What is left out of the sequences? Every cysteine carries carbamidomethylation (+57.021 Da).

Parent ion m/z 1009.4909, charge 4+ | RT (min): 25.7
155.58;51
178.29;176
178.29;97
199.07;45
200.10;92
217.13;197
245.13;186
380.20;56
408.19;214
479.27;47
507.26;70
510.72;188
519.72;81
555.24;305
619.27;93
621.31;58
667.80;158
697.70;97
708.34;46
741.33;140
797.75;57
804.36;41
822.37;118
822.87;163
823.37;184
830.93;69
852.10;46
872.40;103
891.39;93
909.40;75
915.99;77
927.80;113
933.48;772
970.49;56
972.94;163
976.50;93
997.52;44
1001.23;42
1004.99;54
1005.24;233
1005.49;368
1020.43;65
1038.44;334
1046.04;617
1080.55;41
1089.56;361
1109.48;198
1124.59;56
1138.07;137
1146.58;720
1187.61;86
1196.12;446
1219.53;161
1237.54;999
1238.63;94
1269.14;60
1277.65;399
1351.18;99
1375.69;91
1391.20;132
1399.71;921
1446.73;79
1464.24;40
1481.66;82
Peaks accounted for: 1124.59 is y10, 1238.63 is y11, 1375.69 is y12, 1446.73 is y13, 830.93 is y15²⁺, 915.99 is y17²⁺, 997.52 is y18²⁺, 1046.04 is y19²⁺, 697.70 is y19³⁺, 1089.56 is y20²⁺, 1146.58 is y21²⁺, 1196.12 is y22²⁺, 797.75 is y22³⁺, 1277.65 is y23²⁺, 852.10 is y23³⁺, 1351.18 is y24²⁺, 1399.71 is y25²⁺, 933.48 is y25³⁺, 822.37 is b9, 909.40 is b10, 1038.44 is b11, 1109.48 is b12, 1237.54 is b13, 1481.66 is b15, 1080.55 is y20-H2O²⁺, 1138.07 is y21-NH3²⁺, 1187.61 is y22-NH3²⁺, 1269.14 is y23-NH3²⁺, 1391.20 is y25-NH3²⁺, 804.36 is b9-H2O, 891.39 is b10-H2O, 1020.43 is b11-H2O, 1219.53 is b13-H2O, 1004.99 is precursor-H2O⁴⁺, 1005.24 is precursor-NH3⁴⁺, 200.10 is int AQ, 217.13 is int PF-CO, 245.13 is int PF, 408.19 is int PFY, 507.26 is int PFYV, 621.31 is int PFYVN, 708.34 is int PFYVNS, 1005.49 is precursor-NH3⁴⁺ iso1
Rank 1: PYTAGSSSASEAQPFYVNSPYGITLAHNGNLTNAHELR (prob. 0.70)
Neutral mass: 4033.934 Da

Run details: Sample species: Escherichia coli. Recorded for this sample: fraction: peptide SEC fraction 6. Protein digestion was performed with trypsin. These are HCD spectra acquired on Orbitrap Fusion Lumos.